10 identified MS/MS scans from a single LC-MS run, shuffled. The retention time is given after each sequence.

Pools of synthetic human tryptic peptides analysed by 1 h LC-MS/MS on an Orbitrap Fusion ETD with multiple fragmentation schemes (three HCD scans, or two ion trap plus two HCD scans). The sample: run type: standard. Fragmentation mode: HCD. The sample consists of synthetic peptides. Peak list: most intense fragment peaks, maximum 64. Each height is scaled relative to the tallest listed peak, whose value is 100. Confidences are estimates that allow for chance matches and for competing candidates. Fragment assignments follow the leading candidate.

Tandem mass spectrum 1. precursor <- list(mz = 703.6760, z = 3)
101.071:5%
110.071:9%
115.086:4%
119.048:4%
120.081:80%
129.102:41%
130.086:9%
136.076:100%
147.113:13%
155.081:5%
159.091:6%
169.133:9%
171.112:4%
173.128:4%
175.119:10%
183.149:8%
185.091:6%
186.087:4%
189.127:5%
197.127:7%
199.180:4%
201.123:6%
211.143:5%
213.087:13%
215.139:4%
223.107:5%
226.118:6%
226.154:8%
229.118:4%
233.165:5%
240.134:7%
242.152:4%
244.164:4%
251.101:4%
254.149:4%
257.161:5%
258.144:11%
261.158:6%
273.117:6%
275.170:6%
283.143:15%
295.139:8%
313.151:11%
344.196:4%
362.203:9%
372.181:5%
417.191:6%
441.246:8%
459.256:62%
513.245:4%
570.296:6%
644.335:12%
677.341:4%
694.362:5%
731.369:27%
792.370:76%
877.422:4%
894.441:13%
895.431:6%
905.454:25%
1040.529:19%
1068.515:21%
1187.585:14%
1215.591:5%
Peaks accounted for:
136.076 imm. Y
120.081 imm. F
792.370 b6
459.256 y4
129.102 y1-H2O
731.369 y7
905.454 b7
1068.515 b8
1040.529 a8
1187.585 a9
147.113 y1
644.335 y6
313.151 int QPS
258.144 y2-NH3
362.203 y3
130.086 y1-NH3
295.139 int QPS-H2O
441.246 y4-H2O
185.091 int PS
273.117 int SGQ
261.158 int LF
226.118 int QP
275.170 y2
201.123 int DL-CO
417.191 b3
101.071 imm. Q
1215.591 b9
257.161 y2-H2O
223.107 int YS-CO
233.165 int LF-CO
251.101 int YS
513.245 b4-NH3
677.341 b5
186.087 int GQ
229.118 int DL
344.196 y3-H2O
Peptide: MERLFDLYFYSGQPSQK
Confidence: 0.99
Also possible: none in contention
Elution time: 46.9 minutes

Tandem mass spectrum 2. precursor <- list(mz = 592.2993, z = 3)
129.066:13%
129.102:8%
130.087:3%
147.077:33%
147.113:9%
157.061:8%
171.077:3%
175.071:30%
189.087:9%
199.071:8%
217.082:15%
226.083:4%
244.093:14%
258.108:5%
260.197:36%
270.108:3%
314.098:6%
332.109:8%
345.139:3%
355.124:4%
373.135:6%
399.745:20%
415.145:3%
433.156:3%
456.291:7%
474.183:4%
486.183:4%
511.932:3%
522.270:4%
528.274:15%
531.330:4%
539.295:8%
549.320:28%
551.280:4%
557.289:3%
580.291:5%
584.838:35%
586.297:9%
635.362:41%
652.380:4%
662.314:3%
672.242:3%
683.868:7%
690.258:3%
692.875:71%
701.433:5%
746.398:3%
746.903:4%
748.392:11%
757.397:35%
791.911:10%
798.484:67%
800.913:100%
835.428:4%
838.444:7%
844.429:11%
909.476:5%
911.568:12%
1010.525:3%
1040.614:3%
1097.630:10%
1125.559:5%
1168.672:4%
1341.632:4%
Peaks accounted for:
800.913 y15^2
692.875 y13^2
798.484 y7
635.362 y12^2
260.197 y2
757.397 y14^2
584.838 y11^2
147.077 a2
175.071 b2
549.320 y10^2
399.745 y7^2
217.082 int SE
244.093 b3-H2O
129.066 int AG
911.568 y8
844.429 y16^2
748.392 y14-H2O^2
791.911 y15-H2O^2
1097.630 y10
147.113 y1
586.297 precursor-H2O^3
189.087 int SE-CO
129.102 y1-H2O
157.061 b2-H2O
539.295 int PAVRD
332.109 int SED
199.071 int SE-H2O
456.291 y8^2
683.868 y13-H2O^2
314.098 int SED-H2O
373.135 b4-H2O
258.108 int AGE
701.433 y6
531.330 y4
652.380 int PAVRDL
1168.672 y11
835.428 y16-H2O^2
433.156 int SEDT
1040.614 y9
130.087 y1-NH3
345.139 int DTAG
Peptide: SSSEDTAGELPAVRDLK
Confidence: 0.99
Also possible: none in contention
Elution time: 31.7 minutes

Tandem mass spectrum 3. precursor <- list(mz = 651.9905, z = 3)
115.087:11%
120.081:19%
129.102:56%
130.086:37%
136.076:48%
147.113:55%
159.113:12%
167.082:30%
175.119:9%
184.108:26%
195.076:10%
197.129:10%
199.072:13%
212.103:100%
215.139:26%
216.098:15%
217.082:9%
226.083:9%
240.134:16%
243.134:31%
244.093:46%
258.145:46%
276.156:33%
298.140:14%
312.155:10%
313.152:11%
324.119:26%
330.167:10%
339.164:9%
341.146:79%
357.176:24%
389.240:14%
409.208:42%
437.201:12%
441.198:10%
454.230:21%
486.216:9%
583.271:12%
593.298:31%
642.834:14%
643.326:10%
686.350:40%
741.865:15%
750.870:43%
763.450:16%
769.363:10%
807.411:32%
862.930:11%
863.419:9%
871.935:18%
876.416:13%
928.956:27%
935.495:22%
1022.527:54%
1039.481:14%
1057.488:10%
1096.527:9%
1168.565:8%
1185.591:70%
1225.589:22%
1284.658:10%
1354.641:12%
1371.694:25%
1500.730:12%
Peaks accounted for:
212.103 b2
341.146 b3
1185.591 y10
129.102 y1-H2O
147.113 y1
1022.527 y9
136.076 imm. Y
244.093 int NE
258.145 y2-H2O
750.870 y13^2
686.350 y12^2
130.086 y1-NH3
276.156 y2
807.411 y14^2
243.134 int EL
593.298 y10^2
928.956 y16^2
324.119 b3-NH3
215.139 int EL-CO
184.108 a2
1371.694 y12
357.176 int NEL
935.495 y8
454.230 b4
120.081 imm. F
871.935 y15^2
763.450 y6
741.865 y13-H2O^2
216.098 int NE-CO
642.834 y11^2
389.240 y3
199.072 int ES-H2O
583.271 b5
437.201 b4-NH3
1500.730 y13
313.152 a3
862.930 y15-H2O^2
1284.658 y11
195.076 b2-NH3
330.167 int LES
312.155 int LES-H2O
217.082 int ES
226.083 int NE-H2O
339.164 int NEL-H2O
863.419 y15-NH3^2
1168.565 y10-NH3
Peptide: PNELESVYSGDRAFIEK
Confidence: 0.99
Also possible: none in contention
Elution time: 36.9 minutes

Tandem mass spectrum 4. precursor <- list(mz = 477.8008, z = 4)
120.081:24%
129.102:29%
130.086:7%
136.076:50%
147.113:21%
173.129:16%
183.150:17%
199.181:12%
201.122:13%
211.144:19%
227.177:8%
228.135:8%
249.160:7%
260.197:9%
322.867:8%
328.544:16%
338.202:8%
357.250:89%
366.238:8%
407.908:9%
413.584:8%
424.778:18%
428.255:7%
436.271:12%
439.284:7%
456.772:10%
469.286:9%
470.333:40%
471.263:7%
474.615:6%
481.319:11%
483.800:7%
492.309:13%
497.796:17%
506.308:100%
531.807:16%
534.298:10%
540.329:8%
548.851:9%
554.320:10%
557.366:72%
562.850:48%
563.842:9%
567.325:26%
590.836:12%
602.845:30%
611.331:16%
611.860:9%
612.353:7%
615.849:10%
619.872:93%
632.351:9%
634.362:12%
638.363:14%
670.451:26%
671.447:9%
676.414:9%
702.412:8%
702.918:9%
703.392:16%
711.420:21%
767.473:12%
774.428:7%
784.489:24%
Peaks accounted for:
506.308 b9^2
619.872 b11^2
357.250 y3
557.366 y5
136.076 imm. Y
562.850 b10^2
470.333 y4
129.102 y1-H2O
670.451 y6
784.489 y7
147.113 y1
711.420 b13-NH3^2
211.144 int LP
424.778 b8^2
183.150 int LP-CO
497.796 b9-NH3^2
173.129 int LS-CO
201.122 int LS
767.473 y7-NH3
676.414 b12^2
260.197 y2
413.584 b11^3
366.238 b7-H2O^2
228.135 int LN
130.086 y1-NH3
Peptide: KPRPKAAVYLNLSLPLK
Confidence: 0.99
Also possible: none in contention
Elution time: 40.3 minutes

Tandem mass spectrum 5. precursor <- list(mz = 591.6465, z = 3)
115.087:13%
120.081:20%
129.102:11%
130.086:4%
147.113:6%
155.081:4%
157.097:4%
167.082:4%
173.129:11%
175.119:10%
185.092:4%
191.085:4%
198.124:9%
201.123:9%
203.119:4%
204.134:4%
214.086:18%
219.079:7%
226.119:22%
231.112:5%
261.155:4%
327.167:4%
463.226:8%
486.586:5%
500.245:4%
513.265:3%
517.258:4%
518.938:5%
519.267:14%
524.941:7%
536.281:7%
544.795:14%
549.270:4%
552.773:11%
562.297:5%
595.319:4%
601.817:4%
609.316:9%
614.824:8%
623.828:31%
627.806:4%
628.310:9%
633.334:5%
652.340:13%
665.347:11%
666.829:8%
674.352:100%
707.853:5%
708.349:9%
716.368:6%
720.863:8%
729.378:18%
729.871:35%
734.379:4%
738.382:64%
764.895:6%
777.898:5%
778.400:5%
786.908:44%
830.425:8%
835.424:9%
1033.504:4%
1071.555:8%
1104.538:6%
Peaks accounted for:
674.352 y13^2
738.382 y14^2
786.908 y15^2
729.871 y14-NH3^2
623.828 y12^2
226.119 int PQ
729.378 y14-H2O^2
544.795 y10^2
665.347 y13-H2O^2
173.129 a2
175.119 y1
835.424 y8
201.123 b2
198.124 int PQ-CO
463.226 y4
830.425 y16^2
1071.555 y10-NH3
614.824 y12-H2O^2
536.281 y10-NH3^2
524.941 y15^3
716.368 y7-H2O
778.400 y15-NH3^2
562.297 y5
633.334 y6
777.898 y15-H2O^2
734.379 y7
185.092 int SP
595.319 y11^2
327.167 int PQT
157.097 int SP-CO
167.082 int SP-H2O
Peptide: LSPQTGTPRTTAVSSNR
Confidence: 0.99
Also possible: none in contention
Elution time: 18.1 minutes

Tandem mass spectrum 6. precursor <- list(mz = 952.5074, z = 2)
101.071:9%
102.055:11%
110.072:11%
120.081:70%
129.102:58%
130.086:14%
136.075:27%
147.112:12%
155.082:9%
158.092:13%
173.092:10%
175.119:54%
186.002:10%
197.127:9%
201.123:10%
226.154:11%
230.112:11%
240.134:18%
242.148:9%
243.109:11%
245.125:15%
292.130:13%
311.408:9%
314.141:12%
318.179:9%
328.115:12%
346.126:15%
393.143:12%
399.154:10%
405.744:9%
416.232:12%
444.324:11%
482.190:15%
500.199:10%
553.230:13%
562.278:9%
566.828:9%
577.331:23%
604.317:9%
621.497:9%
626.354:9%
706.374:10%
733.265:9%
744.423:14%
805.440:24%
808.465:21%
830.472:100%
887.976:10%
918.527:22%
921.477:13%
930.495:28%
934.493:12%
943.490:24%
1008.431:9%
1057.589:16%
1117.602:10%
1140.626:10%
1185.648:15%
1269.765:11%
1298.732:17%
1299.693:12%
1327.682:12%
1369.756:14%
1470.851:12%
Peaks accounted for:
830.472 y15^2
175.119 y1
943.490 precursor-H2O^2
805.440 y7
577.331 y5
918.527 y8
1298.732 y11-NH3
1057.589 y9-NH3
245.125 y2-NH3
1185.648 y10-NH3
346.126 b3
744.423 y13^2
158.092 y1-NH3
1327.682 b12
328.115 b3-H2O
1299.693 a12
102.055 a1
500.199 b5-H2O
887.976 y16^2
173.092 int TA
399.154 b4-H2O
706.374 y6
155.082 int TA-H2O
101.071 imm. Q
242.148 int LQ
Peptide: EDTATALQRLVELTTSR
Confidence: 0.99
Also possible: none in contention
Elution time: 53.0 minutes

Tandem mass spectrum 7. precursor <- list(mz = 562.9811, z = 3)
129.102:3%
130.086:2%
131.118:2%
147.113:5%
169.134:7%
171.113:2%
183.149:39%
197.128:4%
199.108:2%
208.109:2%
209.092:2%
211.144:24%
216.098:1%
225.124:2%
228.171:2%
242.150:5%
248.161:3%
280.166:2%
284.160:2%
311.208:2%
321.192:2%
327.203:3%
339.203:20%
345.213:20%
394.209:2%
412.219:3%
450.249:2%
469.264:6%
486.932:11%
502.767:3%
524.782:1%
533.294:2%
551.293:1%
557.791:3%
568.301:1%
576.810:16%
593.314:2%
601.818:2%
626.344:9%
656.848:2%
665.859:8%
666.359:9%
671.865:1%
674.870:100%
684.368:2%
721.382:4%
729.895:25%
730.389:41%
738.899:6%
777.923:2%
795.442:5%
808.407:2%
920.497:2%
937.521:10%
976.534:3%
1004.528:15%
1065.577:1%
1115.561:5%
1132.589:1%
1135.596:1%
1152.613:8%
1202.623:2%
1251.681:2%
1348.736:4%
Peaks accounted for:
674.870 y13^2
730.389 y14-NH3^2
183.149 a2
729.895 y14-H2O^2
211.144 b2
345.213 y3
339.203 b3
576.810 y11^2
937.521 y9
666.359 y7-H2O
626.344 y12^2
1152.613 y11
665.859 y13-H2O^2
169.134 int PV-CO
738.899 y14^2
469.264 y9^2
147.113 y1
795.442 y15^2
242.150 int LQ
197.128 int PV
1348.736 y13
129.102 y1-H2O
248.161 y2
412.219 int QPVS
327.203 y3-H2O
130.086 y1-NH3
199.108 int PT
920.497 y9-NH3
593.314 int PRGPGQ
1251.681 y12
311.208 a3
450.249 y13^3
321.192 b3-H2O
284.160 int PVS
684.368 y7
171.113 int PT-CO
533.294 y10^2
1135.596 y11-NH3
568.301 y11-NH3^2
216.098 int SQ
671.865 b13^2
1065.577 y10
524.782 y10-NH3^2
Peptide: PLQPVSQPRGPGQPTK
Confidence: 0.99
Also possible: none in contention
Elution time: 20.0 minutes

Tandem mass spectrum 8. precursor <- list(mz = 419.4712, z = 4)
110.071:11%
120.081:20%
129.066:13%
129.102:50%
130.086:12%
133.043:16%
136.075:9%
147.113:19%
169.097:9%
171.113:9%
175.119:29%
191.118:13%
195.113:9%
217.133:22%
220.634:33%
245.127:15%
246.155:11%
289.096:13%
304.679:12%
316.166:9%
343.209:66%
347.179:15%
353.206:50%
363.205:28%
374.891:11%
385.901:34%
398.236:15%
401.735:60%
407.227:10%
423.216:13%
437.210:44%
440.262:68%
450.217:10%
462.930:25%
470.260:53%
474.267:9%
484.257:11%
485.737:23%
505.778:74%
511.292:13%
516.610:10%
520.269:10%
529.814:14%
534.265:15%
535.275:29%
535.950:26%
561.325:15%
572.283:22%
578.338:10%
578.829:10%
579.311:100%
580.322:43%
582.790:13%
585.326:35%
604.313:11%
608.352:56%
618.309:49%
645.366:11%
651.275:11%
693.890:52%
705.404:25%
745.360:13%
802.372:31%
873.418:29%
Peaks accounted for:
440.262 y4
343.209 y3
401.735 y8^2
608.352 y6
470.260 y9^2
693.890 y13^2
353.206 y7^2
618.309 b12^2
437.210 b8^2
585.326 int PPRPH
220.634 y4^2
535.275 y15^3
175.119 y1
873.418 b8
363.205 int PPPA
462.930 y13^3
705.404 y7
485.737 b9^2
133.043 imm. C(cam)
534.265 b10^2
582.790 b11^2
129.066 b2
289.096 b3
304.679 y6^2
246.155 y2
110.071 imm. H
645.366 y12^2
169.097 int PA
195.113 int PP
Peptide: AGC[+57.0215]PPRPHPPPAPPAR
Confidence: 0.99
Also possible: none in contention
Elution time: 16.9 minutes

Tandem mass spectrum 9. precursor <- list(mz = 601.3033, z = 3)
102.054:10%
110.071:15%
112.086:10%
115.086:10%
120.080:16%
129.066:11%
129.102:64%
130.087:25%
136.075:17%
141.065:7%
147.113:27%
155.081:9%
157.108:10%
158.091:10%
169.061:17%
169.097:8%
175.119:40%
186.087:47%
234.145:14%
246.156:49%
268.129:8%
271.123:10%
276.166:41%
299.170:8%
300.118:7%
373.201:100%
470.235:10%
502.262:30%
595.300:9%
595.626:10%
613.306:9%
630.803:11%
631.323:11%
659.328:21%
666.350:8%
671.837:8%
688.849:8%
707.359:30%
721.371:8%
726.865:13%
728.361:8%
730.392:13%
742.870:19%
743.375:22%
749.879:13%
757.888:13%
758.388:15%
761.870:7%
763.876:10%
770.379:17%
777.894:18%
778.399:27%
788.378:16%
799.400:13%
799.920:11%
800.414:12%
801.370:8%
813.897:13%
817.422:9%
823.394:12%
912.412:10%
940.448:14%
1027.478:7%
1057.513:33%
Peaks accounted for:
373.201 y6^2
276.166 y2
175.119 y1
1057.513 b11
707.359 y14^2
502.262 y4
659.328 b7
758.388 b8
940.448 y8-NH3
757.888 y15^2
763.876 b15^2
112.086 imm. R-NH3
271.123 b2-NH3
157.108 y1-H2O
595.626 precursor-NH3^3
470.235 y8-H2O^2
158.091 y1-NH3
102.054 imm. E
595.300 precursor-H2O^3
728.361 y6-NH3
671.837 y13^2
299.170 int AGAV
1027.478 y9-NH3
300.118 int SPD
Peptide: MRTAAGAVSPDSRPETR
Confidence: 0.99
Also possible: none in contention
Elution time: 16.6 minutes

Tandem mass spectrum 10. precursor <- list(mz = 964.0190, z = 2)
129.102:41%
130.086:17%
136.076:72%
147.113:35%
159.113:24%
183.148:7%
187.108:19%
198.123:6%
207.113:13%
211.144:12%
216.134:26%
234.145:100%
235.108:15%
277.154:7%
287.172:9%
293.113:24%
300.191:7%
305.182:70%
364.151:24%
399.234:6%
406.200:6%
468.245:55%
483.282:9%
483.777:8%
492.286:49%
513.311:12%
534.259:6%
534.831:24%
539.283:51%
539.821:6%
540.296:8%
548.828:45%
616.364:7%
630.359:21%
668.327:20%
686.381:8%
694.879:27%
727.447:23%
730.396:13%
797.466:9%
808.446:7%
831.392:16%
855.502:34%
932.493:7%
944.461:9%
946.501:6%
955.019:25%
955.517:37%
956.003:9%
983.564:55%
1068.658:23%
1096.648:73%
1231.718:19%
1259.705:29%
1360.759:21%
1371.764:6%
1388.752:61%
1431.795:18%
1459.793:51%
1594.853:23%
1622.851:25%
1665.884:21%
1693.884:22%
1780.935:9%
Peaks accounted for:
234.145 y2
1096.648 b10
136.076 imm. Y
305.182 y3
1388.752 b12
983.564 b9
468.245 y4
539.283 y5
1459.793 b13
492.286 b9^2
548.828 b10^2
129.102 y1-H2O
955.517 precursor-H2O^2 13C
147.113 y1
855.502 b8
1259.705 b11
694.879 b12^2
216.134 y2-H2O
1622.851 b14
955.019 precursor-H2O^2
364.151 int YEA
293.113 int YE
159.113 a2
1594.853 a14
1068.658 a10
727.447 b7
1693.884 b15
630.359 b11^2
1360.759 a12
668.327 y6
1231.718 a11
187.108 b2
1431.795 a13
130.086 y1-NH3
831.392 y7
235.108 int AY
207.113 int AY-CO
730.396 b13^2
513.311 b5
483.282 b9-H2O^2
1780.935 b16
287.172 y3-H2O
483.777 b9-NH3^2
300.191 b3
277.154 int LY
534.259 int QLYE
539.821 b10-H2O^2
406.200 int LYE
Peptide: SVLGRTLQQLYEAYASK
Confidence: 0.99
Also possible: none in contention
Elution time: 52.3 minutes